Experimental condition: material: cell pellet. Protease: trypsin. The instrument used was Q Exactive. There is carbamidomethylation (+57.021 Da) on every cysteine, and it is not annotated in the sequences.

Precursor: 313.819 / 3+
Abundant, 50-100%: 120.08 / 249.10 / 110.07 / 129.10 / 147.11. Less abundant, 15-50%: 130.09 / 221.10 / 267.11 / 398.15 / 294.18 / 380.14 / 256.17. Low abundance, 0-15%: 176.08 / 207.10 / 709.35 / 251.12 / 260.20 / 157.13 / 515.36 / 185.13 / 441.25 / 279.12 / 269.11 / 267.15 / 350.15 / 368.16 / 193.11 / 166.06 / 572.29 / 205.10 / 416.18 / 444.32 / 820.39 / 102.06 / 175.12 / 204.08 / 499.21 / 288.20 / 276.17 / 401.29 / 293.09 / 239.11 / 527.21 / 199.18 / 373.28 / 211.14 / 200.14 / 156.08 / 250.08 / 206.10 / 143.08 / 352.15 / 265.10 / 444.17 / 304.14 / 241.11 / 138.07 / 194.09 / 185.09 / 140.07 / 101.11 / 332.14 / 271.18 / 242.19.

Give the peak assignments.
147.11 is y1 +K; 294.18 is y2 +F; 441.25 is y3 +F; 572.29 is y4 +M; 709.35 is y5 +H; 368.16 is b3 +TEH; 129.10 is y1-H2O; 130.09 is y1-NH3; 276.17 is y2-H2O; 820.39 is y6-H2O; 350.15 is b3-H2O; 239.11 is EH-CO internal; 241.11 is HM-CO internal; 249.10 is EH-H2O internal; 251.12 is MF-CO internal; 267.11 is EH internal; 269.11 is HM internal; 279.12 is MF internal; 380.14 is EHM-H2O internal; 398.15 is EHM internal; 416.18 is HMF internal; 101.11 is imm K; 102.06 is imm E; 110.07 is imm H; 120.08 is imm F

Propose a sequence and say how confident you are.
TEHMFFK
P(correct): 0.99